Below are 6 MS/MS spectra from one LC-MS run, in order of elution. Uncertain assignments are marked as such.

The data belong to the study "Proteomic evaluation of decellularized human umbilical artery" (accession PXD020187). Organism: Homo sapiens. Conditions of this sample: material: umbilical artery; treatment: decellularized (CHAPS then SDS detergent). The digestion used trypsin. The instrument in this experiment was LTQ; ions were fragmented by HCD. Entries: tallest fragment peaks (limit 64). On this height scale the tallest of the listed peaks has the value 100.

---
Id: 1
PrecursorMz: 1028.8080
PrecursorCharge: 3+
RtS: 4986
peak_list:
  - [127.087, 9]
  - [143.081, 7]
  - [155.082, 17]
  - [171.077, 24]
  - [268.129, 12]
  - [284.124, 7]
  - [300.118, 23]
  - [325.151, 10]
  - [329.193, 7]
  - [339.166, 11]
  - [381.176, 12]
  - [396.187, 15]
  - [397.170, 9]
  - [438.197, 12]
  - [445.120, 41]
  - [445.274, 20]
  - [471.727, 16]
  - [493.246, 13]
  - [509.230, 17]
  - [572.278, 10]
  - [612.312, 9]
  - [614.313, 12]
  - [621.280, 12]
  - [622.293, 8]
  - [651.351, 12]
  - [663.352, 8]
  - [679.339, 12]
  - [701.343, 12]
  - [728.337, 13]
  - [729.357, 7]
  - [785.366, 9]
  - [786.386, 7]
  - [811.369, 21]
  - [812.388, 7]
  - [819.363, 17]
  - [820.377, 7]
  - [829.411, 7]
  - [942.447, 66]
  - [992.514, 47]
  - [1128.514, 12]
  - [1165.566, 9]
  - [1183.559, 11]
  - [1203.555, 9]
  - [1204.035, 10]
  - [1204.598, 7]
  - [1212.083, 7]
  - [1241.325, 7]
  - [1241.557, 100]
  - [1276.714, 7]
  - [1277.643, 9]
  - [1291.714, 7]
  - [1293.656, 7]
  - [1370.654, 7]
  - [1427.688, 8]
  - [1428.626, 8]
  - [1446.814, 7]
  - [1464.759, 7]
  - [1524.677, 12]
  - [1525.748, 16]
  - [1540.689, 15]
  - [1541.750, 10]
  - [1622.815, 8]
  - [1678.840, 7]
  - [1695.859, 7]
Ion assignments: 329.193 = y3; 614.313 = y6; 701.343 = y7; 829.411 = y9; 942.447 = y10; 471.727 = y10++; 1128.514 = y12; 1241.557 = y13; 621.280 = y13++; 1540.689 = y16; 819.363 = y17++; 1203.555 = y25++; 679.339 = b8; 811.369 = y9-H2O; 812.388 = y9-NH3; 651.351 = a8; 268.129 = internal P[Oxidation]GP; 300.118 = internal P[Oxidation]GE; 325.151 = internal GPP[Oxidation]G; 339.166 = internal PP[Oxidation]GA; 381.176 = internal P[Oxidation]GPP[Oxidation]; 396.187 = internal QGPP[Oxidation]; 397.170 = internal PP[Oxidation]GE; 438.197 = internal P[Oxidation]GPP[Oxidation]G; 493.246 = internal PP[Oxidation]GAPG; 509.230 = internal P[Oxidation]GPP[Oxidation]GA
Peptide: GLP[Oxidation]GPP[Oxidation]GAPGPQGFQGPP[Oxidation]GEP[Oxidation]GEP[Oxidation]GASGPMGPR - 25%; or GLP[Oxidation]GPPGAP[Oxidation]GPQGFQGPP[Oxidation]GEP[Oxidation]GEP[Oxidation]GASGPMGPR - 10%; or another sequence or form - 65%
The peaks do not settle the modification site.

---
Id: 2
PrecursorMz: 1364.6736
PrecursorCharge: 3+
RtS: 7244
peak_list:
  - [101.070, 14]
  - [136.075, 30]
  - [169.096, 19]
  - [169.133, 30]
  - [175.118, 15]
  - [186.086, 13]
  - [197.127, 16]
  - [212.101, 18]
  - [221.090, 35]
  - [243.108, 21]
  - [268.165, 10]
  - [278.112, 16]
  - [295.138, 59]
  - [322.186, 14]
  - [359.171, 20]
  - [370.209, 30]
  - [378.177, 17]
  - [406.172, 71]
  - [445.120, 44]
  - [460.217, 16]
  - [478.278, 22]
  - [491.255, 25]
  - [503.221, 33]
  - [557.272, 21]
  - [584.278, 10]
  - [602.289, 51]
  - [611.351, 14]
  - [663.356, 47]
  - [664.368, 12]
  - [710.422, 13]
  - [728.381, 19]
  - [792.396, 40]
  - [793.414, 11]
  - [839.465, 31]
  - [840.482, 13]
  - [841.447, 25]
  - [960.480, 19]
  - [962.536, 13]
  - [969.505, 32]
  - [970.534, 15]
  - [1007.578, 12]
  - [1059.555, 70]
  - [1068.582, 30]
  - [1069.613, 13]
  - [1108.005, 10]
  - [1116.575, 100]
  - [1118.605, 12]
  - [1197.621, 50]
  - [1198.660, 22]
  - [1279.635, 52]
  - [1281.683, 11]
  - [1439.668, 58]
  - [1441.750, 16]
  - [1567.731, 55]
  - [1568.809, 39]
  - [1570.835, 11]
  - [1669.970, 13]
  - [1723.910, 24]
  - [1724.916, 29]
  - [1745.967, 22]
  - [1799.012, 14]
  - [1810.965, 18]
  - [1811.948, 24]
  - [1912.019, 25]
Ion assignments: 175.118 = y1; 322.186 = y2; 478.278 = y4; 663.356 = y6; 792.396 = y7; 1059.555 = y10; 1116.575 = y11; 1279.635 = y12; 1439.668 = y13; 1567.731 = y14; 221.090 = b2; 278.112 = b3; 406.172 = b4; 503.221 = b5; 602.289 = b6; 584.278 = b6-H2O; 378.177 = a4; 169.096 = internal PA; 169.133 = internal PV-CO; 186.086 = internal GQ; 197.127 = internal PV; 212.101 = internal PN; 243.108 = internal GGQ; 268.165 = internal PAV; 359.171 = internal PNF; 370.209 = internal PSK[Carbamidomethyl]; 611.351 = internal PSK[Carbamidomethyl]LQ; 710.422 = internal PSK[Carbamidomethyl]LQV; 101.070 = imm Q; 136.075 = imm Y; 664.368 = y6 M+1
Peptide: YGGQPVPNFPSK[Carbamidomethyl]LQVEPAVDTSGVQC[Carbamidomethyl]YGPGIEGQGVFR - 35%; or another sequence or form - 65%

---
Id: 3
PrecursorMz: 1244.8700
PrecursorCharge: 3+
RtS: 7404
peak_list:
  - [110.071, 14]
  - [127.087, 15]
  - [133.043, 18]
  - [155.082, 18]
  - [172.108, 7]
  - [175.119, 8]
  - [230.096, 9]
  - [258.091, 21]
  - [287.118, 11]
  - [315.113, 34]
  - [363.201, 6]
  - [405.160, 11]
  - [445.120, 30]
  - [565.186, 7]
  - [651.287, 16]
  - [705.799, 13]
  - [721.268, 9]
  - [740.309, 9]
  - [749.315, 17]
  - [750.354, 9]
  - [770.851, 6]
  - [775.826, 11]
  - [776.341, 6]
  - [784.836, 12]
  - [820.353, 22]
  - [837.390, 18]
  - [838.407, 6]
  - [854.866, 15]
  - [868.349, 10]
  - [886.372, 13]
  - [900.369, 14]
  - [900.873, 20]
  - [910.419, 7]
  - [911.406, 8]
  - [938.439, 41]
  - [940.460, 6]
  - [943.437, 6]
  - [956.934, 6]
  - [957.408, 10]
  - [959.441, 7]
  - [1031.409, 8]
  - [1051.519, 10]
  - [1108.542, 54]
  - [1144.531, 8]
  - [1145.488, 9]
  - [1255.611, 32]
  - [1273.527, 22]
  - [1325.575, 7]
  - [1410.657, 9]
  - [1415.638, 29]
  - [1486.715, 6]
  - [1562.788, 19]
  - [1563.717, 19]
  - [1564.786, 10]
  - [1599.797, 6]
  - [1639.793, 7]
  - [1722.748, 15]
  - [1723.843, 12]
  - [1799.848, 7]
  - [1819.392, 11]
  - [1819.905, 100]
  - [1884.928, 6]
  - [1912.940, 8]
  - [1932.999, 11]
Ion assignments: 175.119 = y1; 363.201 = y3; 651.287 = y5; 750.354 = y6; 837.390 = y7; 938.439 = y8; 1051.519 = y9; 1108.542 = y10; 1255.611 = y11; 1415.638 = y12; 1722.748 = y14; 155.082 = b2; 315.113 = b3; 721.268 = b7; 868.349 = b8; 1031.409 = b9; 1273.527 = b11; 705.799 = b12++; 749.315 = b13++; 784.836 = b14++; 820.353 = b15++; 900.369 = b16++; 740.309 = b13-H2O++; 775.826 = b14-H2O++; 127.087 = a2; 287.118 = a3; 230.096 = internal PC[Carbamidomethyl]-CO; 258.091 = internal PC[Carbamidomethyl]; 405.160 = internal PC[Carbamidomethyl]F; 565.186 = internal PC[Carbamidomethyl]FC[Carbamidomethyl]; 110.071 = imm H; 133.043 = imm C(cam); 776.341 = b14-H2O++ M+1; 838.407 = y7 M+1; 900.873 = b16++ M+1
Peptide: GPC[Carbamidomethyl]PDGHFYLEHSAAC[Carbamidomethyl]LPC[Carbamidomethyl]FC[Carbamidomethyl]FGITSVC[Carbamidomethyl]QSTR selected as M+1 - 90%
PTMs: carbamidomethylation on C3, carbamidomethylation on C16, carbamidomethylation on C19, carbamidomethylation on C21 and carbamidomethylation on C28

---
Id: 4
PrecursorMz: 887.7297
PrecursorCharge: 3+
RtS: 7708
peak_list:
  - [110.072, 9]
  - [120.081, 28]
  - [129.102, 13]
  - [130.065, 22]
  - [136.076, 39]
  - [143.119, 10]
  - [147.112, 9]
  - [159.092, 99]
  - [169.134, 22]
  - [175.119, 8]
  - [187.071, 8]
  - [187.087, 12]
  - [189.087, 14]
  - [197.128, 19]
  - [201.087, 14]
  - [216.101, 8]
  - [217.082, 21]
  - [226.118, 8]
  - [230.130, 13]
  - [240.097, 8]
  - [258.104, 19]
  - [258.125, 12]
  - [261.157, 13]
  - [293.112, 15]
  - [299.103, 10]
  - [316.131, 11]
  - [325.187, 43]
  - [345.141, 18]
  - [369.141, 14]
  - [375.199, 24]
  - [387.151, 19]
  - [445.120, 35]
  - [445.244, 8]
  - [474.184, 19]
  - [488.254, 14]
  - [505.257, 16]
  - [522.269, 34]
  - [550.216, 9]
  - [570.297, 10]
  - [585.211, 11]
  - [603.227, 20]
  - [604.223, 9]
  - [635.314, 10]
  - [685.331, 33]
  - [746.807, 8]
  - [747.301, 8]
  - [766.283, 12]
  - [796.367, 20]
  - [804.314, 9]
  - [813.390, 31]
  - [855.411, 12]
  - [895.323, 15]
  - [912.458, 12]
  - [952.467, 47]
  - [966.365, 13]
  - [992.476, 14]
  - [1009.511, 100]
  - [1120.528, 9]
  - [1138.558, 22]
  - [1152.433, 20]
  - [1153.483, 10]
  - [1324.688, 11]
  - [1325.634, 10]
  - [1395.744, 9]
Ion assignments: 147.112 = y1; 261.157 = y2; 375.199 = y3; 522.269 = y4; 685.331 = y5; 813.390 = y6; 912.458 = y7; 1009.511 = y8; 505.257 = y8++; 1138.558 = y9; 217.082 = b2; 345.141 = b3; 474.184 = b4; 603.227 = b5; 766.283 = b6; 895.323 = b7; 966.365 = b8; 1152.433 = b10; 129.102 = y1-H2O; 796.367 = y6-NH3; 992.476 = y8-NH3; 585.211 = b5-H2O; 189.087 = a2; 169.134 = internal PV-CO; 187.071 = internal EG; 197.128 = internal PV; 201.087 = internal EA; 230.130 = internal AW-CO; 240.097 = internal EQ-H2O; 258.104 = internal EQ; 258.125 = internal AW; 293.112 = internal EY; 316.131 = internal WE; 325.187 = internal PVQ; 369.141 = internal EQE-H2O; 387.151 = internal EQE; 488.254 = internal PVQY; 550.216 = internal QEEY; 635.314 = internal PVQYF; 120.081 = imm F; 136.076 = imm Y; 159.092 = imm W; 604.223 = b5 M+1
Peptide: SEQEEYEAEGIAWEPVQYFNNK selected as M+1 - 90%
PTMs: none

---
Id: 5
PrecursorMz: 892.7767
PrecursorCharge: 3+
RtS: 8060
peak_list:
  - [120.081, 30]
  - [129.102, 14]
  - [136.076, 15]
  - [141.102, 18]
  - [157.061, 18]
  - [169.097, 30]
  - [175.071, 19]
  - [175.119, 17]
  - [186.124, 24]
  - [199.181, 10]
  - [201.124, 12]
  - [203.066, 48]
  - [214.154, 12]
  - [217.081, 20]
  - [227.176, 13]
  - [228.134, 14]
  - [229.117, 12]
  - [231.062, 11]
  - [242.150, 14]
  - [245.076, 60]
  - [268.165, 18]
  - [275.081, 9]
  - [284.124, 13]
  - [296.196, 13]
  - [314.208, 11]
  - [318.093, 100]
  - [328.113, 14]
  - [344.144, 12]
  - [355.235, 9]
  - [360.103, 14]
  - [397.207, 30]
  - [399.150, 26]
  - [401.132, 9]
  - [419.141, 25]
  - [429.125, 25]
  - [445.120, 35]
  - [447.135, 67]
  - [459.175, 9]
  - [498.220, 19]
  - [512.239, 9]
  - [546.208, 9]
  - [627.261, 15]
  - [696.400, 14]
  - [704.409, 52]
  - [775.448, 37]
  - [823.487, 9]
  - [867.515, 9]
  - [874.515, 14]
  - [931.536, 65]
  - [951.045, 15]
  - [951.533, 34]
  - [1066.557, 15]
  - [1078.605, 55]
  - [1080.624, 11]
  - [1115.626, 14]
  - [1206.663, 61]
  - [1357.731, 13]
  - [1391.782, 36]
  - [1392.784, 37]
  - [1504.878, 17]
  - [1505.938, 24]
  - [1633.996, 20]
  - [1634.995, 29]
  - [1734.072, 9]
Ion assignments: 175.119 = y1; 704.409 = y6; 775.448 = y7; 874.515 = y8; 931.536 = y9; 1078.605 = y10; 1206.663 = y11; 1391.782 = y12; 696.400 = y12++; 1504.878 = y13; 951.045 = y17++; 203.066 = b2; 318.093 = b3; 447.135 = b4; 546.208 = b5; 429.125 = b4-H2O; 175.071 = a2; 419.141 = a4; 141.102 = internal PA-CO; 169.097 = internal PA; 201.124 = internal EV-CO; 217.081 = internal DE-CO; 228.134 = internal GVA; 229.117 = internal EV; 231.062 = internal DD; 245.076 = internal DE; 268.165 = internal PAV; 284.124 = internal DPA; 328.113 = internal DDP; 344.144 = internal DEV; 360.103 = internal DDE; 397.207 = internal PAVE; 399.150 = internal DDPA; 459.175 = internal DDEV; 120.081 = imm F; 1392.784 = y12 M+1
Peptide: SDDEVDDPAVELK[Carbamidomethyl]QFGVAPFTIAR - 90%
PTMs: carbamidomethylation on K13
Mass error: +0.1 ppm

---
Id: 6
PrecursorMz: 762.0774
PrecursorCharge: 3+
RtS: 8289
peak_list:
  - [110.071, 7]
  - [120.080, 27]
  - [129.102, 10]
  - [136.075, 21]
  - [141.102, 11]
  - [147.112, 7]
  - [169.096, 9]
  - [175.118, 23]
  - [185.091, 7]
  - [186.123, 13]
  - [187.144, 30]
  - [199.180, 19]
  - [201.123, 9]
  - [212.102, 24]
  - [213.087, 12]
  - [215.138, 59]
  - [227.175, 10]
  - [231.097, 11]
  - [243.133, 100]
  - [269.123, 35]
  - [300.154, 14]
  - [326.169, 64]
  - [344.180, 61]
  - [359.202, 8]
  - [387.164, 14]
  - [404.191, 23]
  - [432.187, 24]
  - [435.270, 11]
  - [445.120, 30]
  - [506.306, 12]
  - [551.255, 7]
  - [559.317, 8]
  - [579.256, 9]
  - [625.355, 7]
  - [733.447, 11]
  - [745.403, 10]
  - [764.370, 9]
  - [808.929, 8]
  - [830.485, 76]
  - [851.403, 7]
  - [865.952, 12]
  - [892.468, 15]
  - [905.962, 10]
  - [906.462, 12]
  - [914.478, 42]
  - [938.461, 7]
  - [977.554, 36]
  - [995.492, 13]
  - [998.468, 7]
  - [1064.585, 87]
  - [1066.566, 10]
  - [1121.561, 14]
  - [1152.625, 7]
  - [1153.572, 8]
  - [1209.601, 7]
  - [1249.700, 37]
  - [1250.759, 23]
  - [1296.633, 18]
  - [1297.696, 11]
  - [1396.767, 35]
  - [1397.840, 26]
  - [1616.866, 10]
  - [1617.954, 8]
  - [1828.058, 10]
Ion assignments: 175.118 = y1; 435.270 = y3; 506.306 = y4; 830.485 = y7; 977.554 = y8; 1064.585 = y9; 1249.700 = y10; 625.355 = y10++; 1396.767 = y11; 1616.866 = y13; 808.929 = y13++; 865.952 = y14++; 914.478 = y15++; 243.133 = b2; 344.180 = b3; 905.962 = y15-NH3++; 326.169 = b3-H2O; 215.138 = a2; 212.102 = internal PN; 213.087 = internal ET-H2O; 231.097 = internal ET; 269.123 = internal PNG; 432.187 = internal PNGY; 579.256 = internal PNGYF; 764.370 = internal PNGYFK[Carbamidomethyl]; 120.080 = imm F; 136.075 = imm Y; 906.462 = y15-NH3++ M+1
Peptide: IETIPNGYFK[Carbamidomethyl]SFPNLAFIR - 90%
PTMs: carbamidomethylation on K10
Mass error: +2.3 ppm